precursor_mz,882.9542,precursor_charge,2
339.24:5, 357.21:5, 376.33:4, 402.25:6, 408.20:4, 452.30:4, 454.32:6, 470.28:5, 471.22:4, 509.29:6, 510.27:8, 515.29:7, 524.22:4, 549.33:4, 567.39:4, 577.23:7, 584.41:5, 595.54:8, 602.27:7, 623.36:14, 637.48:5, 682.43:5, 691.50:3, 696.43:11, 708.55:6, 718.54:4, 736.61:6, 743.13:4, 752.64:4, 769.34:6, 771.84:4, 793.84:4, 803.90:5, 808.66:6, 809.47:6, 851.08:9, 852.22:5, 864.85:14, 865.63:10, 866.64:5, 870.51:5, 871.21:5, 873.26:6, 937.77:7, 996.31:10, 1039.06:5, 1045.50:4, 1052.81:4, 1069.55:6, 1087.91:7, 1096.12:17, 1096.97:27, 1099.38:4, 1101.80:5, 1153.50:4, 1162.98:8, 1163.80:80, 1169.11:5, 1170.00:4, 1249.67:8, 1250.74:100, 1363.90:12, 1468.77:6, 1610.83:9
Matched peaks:
454.32: y3
696.43: y5
809.47: y6
1163.80: y9
1250.74: y10
1363.90: y11
402.25: b4
515.29: b5
602.27: b6
1069.55: b10
1610.83: b14
584.41: b6-H2O
Top candidate: SANEISPEQINQWIK[Label:13C(6)15N(2)] 99%
Backbone bonds with an ion: 7 of 14
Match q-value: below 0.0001
Source protein: RNA polymerase sigma factor (sigB, A0A0H3K9K0)
Protein positions: 7-21
Taxon: Staphylococcus aureus
Measured neutral mass: 1763.894 Da
Order not shown by the fragments: S1-E4, P7-Q9, N11-Q12, W13-I14

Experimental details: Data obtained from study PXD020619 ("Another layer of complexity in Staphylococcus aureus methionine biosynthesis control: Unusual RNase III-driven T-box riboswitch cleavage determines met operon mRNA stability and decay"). Organism: Staphylococcus aureus subsp. aureus str. Newman. Sample conditions: strain: Newman; material: cells; medium: chemically defined medium without methionine; treatment: methionine addition after methionine deprivation; dose: 10 mM methionine. The protease here was trypsin. Expect fragment mass errors of up to 0.5 m/z.